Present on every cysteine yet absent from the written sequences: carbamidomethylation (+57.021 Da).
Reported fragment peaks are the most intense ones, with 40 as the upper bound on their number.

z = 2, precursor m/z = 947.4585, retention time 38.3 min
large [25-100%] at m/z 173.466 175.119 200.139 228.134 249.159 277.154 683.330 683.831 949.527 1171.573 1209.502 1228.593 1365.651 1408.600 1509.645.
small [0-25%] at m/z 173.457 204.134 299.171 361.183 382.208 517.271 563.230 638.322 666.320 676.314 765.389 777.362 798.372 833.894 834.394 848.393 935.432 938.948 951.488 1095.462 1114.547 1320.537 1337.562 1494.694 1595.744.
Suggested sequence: NIATEHGGYSVFTGVGER
Estimated probability: 0.99
Mods: none | Calculated mass: 1892.9017 Da | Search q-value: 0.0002 | Measured neutral mass: 1892.902 Da
What each peak is: {"1228.593": "y12", "200.139": "a2", "1365.651": "y13", "228.134": "b2", "683.831": "y13 2+ 13C", "1171.573": "y11", "175.119": "y1", "683.330": "y13 2+", "299.171": "b3", "1595.744": "y15", "834.394": "y16 2+ 13C", "938.948": "p-NH3 2+", "951.488": "y9", "765.389": "y7", "382.208": "b4-H2O", "1494.694": "y14", "833.894": "y16 2+", "666.320": "b6", "361.183": "y3", "798.372": "y15 2+", "517.271": "y5", "638.322": "a6", "1114.547": "y10"}

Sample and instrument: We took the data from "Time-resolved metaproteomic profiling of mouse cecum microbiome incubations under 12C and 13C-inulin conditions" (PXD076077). Digest: trypsin. Note that the data were acquired on Orbitrap Fusion with HCD fragmentation.